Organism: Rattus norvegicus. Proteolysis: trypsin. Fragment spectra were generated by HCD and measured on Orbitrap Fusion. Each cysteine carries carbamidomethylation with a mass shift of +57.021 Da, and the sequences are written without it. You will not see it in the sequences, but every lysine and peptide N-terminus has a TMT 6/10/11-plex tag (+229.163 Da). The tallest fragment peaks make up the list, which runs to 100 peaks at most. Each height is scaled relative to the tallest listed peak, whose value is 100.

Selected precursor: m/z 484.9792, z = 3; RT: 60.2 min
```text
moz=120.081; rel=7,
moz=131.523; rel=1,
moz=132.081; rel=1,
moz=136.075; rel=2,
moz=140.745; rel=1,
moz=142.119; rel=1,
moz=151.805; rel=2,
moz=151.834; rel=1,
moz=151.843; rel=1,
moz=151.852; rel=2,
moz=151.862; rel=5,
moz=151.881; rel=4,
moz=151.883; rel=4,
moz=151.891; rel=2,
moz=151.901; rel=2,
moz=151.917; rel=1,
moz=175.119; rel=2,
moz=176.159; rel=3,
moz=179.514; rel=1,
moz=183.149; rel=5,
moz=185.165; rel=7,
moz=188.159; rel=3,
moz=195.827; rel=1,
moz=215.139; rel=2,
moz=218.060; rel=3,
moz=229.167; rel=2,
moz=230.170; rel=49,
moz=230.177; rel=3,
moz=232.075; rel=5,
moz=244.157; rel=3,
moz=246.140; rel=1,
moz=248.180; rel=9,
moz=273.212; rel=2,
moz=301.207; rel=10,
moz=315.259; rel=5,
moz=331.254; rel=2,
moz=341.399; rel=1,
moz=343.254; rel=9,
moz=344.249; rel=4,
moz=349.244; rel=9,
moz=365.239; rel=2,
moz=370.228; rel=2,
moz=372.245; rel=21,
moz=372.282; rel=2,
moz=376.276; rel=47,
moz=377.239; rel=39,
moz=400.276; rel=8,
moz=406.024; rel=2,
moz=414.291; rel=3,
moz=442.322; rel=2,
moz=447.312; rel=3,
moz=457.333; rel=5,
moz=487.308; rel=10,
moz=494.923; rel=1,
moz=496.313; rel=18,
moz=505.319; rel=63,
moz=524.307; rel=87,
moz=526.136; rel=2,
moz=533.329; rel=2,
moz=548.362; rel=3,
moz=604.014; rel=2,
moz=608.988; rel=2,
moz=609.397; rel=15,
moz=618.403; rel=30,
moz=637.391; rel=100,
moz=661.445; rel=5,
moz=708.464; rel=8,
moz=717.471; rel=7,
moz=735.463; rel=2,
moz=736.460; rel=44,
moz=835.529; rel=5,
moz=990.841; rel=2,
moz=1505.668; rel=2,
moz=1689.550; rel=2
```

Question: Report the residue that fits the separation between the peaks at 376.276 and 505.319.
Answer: Delta = 129.043; match: glutamate (E) (residue mass 129.043).

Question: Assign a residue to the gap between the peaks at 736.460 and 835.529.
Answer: Observed difference: 99.069. Matching residue: valine (V). Residue mass: 99.068.

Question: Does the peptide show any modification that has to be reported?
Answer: No.

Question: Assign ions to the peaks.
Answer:
imm F: 120.081
intact tag: 230.170
y2-H2O^2: 244.157
a1: 349.244
y1: 376.276
b1: 377.239
y2-H2O: 487.308
a2: 496.313
y2: 505.319
b2: 524.307
a3: 609.397
y3: 618.403
b3: 637.391
a4: 708.464
y4: 717.471
b4: 736.460
b5: 835.529

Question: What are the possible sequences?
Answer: FFLVVIEK, probability 99%

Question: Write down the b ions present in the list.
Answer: b1, b2, b3, b4 and b5.

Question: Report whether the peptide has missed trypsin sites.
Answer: None were missed.

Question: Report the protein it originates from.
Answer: Dmx-like 2 (Dmxl2, F1M3W5), residues 894 to 901; the same sequence is also encoded elsewhere (other genes: 1).